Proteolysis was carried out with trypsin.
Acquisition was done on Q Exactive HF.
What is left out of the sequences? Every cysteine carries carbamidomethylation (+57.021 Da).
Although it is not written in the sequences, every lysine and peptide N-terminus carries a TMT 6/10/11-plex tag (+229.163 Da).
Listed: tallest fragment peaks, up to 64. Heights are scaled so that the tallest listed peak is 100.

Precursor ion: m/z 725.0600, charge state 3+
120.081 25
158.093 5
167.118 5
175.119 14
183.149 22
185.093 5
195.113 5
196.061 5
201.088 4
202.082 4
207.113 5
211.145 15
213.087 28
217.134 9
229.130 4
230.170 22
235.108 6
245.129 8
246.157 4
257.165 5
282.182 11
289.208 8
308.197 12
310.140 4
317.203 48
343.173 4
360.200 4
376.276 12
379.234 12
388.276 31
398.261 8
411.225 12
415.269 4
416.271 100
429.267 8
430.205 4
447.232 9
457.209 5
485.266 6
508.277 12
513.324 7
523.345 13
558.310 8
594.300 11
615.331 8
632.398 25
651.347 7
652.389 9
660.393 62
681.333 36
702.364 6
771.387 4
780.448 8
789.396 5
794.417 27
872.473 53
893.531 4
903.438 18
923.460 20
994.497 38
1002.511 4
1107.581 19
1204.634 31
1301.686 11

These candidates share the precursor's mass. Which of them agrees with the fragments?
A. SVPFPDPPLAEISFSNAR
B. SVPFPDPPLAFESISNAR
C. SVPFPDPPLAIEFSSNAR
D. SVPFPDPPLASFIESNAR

The answer is A.

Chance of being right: 0.99
Fragment annotation: y1 = 175.119, y2 = 246.157, y3 = 360.200, y4 = 447.232, y5 = 594.300, y6 = 681.333, y7 = 794.417, y8 = 923.460, y9 = 994.497, y10 = 1107.581, y11 = 1204.634, y12 = 1301.686, y12++ = 651.347, b1 = 317.203, b2 = 416.271, b3 = 513.324, b4 = 660.393, b6 = 872.473, y1-NH3 = 158.093, y2-NH3 = 229.130, y3-NH3 = 343.173, y4-NH3 = 430.205, b2-H2O = 398.261, a1 = 289.208, a2 = 388.276, a4 = 632.398, int PP-CO = 167.118, int PL-CO = 183.149, int PD-CO = 185.093, int PP = 195.113, int AE = 201.088, int SN = 202.082, int SF-CO = 207.113, int PL = 211.145, int PD = 213.087, int PF-CO = 217.134, int SF = 235.108, int PF = 245.129, int PLA = 282.182, int PPL = 308.197, int PDP = 310.140, int PPLA = 379.234, int PLAE = 411.225, int PFPD = 457.209, int PPLAE = 508.277, Imm-F = 120.081, intact tag = 230.170